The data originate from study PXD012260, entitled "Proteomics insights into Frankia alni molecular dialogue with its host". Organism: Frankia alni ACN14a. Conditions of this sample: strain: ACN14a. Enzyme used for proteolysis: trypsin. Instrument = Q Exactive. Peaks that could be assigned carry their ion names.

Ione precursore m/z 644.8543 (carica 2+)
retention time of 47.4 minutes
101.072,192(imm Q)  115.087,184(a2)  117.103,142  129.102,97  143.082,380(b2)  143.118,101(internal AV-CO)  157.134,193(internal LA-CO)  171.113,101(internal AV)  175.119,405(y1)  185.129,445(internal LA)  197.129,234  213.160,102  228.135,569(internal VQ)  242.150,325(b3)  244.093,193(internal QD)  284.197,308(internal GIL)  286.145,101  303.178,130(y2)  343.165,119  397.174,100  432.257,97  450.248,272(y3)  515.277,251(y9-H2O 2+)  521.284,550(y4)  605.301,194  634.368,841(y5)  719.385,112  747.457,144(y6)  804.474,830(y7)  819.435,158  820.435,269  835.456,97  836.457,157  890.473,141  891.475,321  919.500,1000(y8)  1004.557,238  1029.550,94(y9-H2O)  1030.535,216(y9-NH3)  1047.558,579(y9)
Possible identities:
1. AAVQDGILAFQR | 0.99
Modified residues: none
Monoisotopic mass: 1287.6935 Da
Backbone bonds with an ion: 10 of 11
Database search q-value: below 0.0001
Protein match: Uncharacterized protein (FRAAL1240, Q0RRB9)
Location: 557-568
Neutral mass: 1287.694 Da